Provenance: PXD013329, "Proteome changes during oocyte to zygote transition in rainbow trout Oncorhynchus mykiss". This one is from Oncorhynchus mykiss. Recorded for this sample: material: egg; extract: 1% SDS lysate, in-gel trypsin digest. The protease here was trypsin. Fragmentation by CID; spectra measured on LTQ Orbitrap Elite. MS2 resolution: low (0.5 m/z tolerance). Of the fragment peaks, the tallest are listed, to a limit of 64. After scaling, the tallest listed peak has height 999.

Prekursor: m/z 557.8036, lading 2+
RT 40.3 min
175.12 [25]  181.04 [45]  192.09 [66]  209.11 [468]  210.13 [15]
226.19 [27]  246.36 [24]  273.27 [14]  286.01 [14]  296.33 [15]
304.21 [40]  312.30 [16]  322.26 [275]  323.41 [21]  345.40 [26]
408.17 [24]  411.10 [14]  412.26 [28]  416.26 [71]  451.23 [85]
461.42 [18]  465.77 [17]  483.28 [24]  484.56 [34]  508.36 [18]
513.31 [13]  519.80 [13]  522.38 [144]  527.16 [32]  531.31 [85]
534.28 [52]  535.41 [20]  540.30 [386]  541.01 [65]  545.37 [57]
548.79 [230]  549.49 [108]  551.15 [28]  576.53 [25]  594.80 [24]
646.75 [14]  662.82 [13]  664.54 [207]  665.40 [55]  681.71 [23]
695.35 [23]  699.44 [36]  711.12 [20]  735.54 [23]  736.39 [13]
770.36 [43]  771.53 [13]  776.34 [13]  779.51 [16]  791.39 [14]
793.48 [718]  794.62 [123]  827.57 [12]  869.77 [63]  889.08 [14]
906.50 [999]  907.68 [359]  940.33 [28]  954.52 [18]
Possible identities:
* AHIETFAVAR (confidence 0.99)
Error: -0.4 ppm
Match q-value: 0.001
Precursor neutral mass: 1113.593 Da
Residues whose order the peaks leave open: T5-F6, V8-A9
Fragment annotation:
175.12 [25] [y1]  181.04 [45] [a2]  192.09 [66] [b2-NH3]  209.11 [468] [b2]  210.13 [15] [none]
226.19 [27] [none]  246.36 [24] [none]  273.27 [14] [none]  286.01 [14] [none]  296.33 [15] [none]
304.21 [40] [b3-H2O]  312.30 [16] [none]  322.26 [275] [b3]  323.41 [21] [none]  345.40 [26] [none]
408.17 [24] [none]  411.10 [14] [none]  412.26 [28] [none]  416.26 [71] [y4]  451.23 [85] [b4]
461.42 [18] [none]  465.77 [17] [none]  483.28 [24] [none]  484.56 [34] [none]  508.36 [18] [none]
513.31 [13] [none]  519.80 [13] [none]  522.38 [144] [y9++]  527.16 [32] [none]  531.31 [85] [none]
534.28 [52] [b5-H2O]  535.41 [20] [b5-H2O isotope]  540.30 [386] [none]  541.01 [65] [none]  545.37 [57] [y5-H2O]
548.79 [230] [precursor-H2O++]  549.49 [108] [none]  551.15 [28] [none]  576.53 [25] [none]  594.80 [24] [none]
646.75 [14] [none]  662.82 [13] [none]  664.54 [207] [y6]  665.40 [55] [y6 isotope]  681.71 [23] [none]
695.35 [23] [none]  699.44 [36] [b6]  711.12 [20] [none]  735.54 [23] [none]  736.39 [13] [none]
770.36 [43] [b7]  771.53 [13] [b7 isotope]  776.34 [13] [none]  779.51 [16] [none]  791.39 [14] [none]
793.48 [718] [y7]  794.62 [123] [y7 isotope]  827.57 [12] [none]  869.77 [63] [none]  889.08 [14] [none]
906.50 [999] [y8]  907.68 [359] [y8 isotope]  940.33 [28] [none]  954.52 [18] [none]